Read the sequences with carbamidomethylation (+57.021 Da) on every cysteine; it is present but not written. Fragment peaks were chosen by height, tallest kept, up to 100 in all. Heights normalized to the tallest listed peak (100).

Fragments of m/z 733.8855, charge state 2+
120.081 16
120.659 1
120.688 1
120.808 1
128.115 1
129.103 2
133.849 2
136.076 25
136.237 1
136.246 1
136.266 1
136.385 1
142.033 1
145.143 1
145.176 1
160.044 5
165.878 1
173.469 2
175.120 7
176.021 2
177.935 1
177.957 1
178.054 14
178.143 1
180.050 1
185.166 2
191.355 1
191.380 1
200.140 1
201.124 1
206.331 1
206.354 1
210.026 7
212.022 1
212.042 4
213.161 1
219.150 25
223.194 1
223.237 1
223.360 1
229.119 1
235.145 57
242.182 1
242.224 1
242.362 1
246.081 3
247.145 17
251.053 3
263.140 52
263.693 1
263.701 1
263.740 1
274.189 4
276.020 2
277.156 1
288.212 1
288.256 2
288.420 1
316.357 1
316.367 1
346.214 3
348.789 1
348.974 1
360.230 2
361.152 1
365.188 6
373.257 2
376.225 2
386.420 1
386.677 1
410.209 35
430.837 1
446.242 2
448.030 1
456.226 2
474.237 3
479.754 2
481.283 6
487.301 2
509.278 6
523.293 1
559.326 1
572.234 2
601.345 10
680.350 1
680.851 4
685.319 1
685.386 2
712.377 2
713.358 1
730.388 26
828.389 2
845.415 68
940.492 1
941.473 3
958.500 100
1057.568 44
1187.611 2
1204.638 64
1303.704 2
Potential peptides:
#1 YVFVIDENNVVR (confident)
Molecular formula: C67H103N17O20 | Theoretical neutral mass: 1465.7565 Da | Precursor mass error: -0.1 ppm | Share of listed intensity explained: 83% | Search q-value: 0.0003
Annotation:
mz,ion
120.08,F immonium
136.08,Y immonium
175.12,y1+
185.17,internal VI-CO
201.12,internal ID-CO
213.16,internal VI
219.15,internal VF-CO
229.12,internal ID
235.15,a2+
247.15,internal VF
263.14,b2+
274.19,y2+
346.21,internal VFV
360.23,internal FVI
373.26,y3+
410.21,b3+
479.75,y8++
481.28,a4+
487.30,y4+
509.28,b4+
601.35,y5+
712.38,y6-H2O+
713.36,y6-NH3+
730.39,y6+
828.39,y7-NH3+
845.42,y7+
940.49,y8-H2O+
941.47,y8-NH3+
958.50,y8+
1057.57,y9+
1187.61,y10-NH3+
1204.64,y10+
1303.70,y11+

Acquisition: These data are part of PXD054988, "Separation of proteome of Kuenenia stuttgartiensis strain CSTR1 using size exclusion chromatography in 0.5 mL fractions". The sample comes from Candidatus Kuenenia stuttgartensis. Conditions of this sample: run type: fraction series; strain: CSTR1; material: cell extract; extract: size exclusion fraction F3 (0.5 mL); fraction: F3. The digestion used trypsin. Fragmentation was carried out by HCD, with Orbitrap Fusion as the instrument.